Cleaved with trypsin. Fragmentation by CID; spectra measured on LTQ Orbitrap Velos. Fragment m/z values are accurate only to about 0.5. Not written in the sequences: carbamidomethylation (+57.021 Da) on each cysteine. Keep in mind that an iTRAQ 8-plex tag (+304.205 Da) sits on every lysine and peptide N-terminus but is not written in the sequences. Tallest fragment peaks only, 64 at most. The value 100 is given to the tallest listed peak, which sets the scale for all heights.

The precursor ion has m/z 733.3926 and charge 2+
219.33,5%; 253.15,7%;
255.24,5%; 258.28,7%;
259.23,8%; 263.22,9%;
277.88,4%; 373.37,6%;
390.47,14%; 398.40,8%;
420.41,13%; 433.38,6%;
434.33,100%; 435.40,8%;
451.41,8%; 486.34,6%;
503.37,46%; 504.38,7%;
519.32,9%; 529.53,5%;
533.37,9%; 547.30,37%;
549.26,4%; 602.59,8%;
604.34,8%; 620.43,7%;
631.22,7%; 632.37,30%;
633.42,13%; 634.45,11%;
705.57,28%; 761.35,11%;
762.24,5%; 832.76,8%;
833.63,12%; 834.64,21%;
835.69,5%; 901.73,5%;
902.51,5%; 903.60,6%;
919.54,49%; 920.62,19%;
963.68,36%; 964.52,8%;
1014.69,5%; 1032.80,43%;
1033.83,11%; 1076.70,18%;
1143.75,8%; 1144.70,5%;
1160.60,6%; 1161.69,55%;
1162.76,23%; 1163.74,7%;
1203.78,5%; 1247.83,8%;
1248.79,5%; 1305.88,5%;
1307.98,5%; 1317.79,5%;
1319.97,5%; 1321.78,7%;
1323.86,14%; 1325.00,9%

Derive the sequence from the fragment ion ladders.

Taking the precursor at m/z 733.3926 with its charge of 2+, we get a neutral mass of 1464.771 Da.

y series, reading in from the C-terminus, initial value water plus a proton (19.018):
y? 390.47: +371.45 = a stretch of undetermined residues
y? 503.37: +112.90 = L/I
y? 632.37: +129.00 = E
y? 761.35: +128.98 = E
y? 832.76: +71.41 = A
y? 919.54: +86.78 = S
y? 1032.80: +113.26 = L/I
How far from the last y ion to MH+? 432.98 = E with the terminal +304.21

Reading the b ions from the N-terminus, with a proton (1.007) as the start:
b1 434.33: +433.32 = E with the terminal +304.21
b2 547.30: +112.97 = L/I
b4 705.57: +158.27 = tentatively A + S, or G + T, order unknown
b5 834.64: +129.07 = E
b6 963.68: +129.04 = E
b7 1076.70: +113.02 = L/I
From the end of the b ladder to the whole peptide (MH+, less water): 371.07 = a stretch of undetermined residues

Putting the steps together: ELSAEEL(371.45 Da). This is not a full sequence. L stands for leucine or isoleucine, which have the same mass.

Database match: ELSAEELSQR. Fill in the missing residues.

The gap of 371.45 is SQR, calculated 371.192.
Calculated mass 1464.773 Da; observed 1464.771 Da.

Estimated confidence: confident, 99%
Fragment matches: y3 (390.47) | y4 (503.37) | y5 (632.37) | y6 (761.35) | y7 (832.76) | y8 (919.54) | y9 (1032.80) | b1 (434.33) | b2 (547.30) | b4 (705.57) | b5 (834.64) | b6 (963.68) | b7 (1076.70) | y3-NH3 (373.37) | y4-NH3 (486.34) | y8-NH3 (902.51) | y9-H2O (1014.69) | b2-H2O (529.53) | a2 (519.32) | b1+i (435.40) | y4+i (504.38) | y5+i (633.42) | y6+i (762.24) | b5+i (835.69) | y8+i (920.62) | b6+i (964.52) | y9+i (1033.83)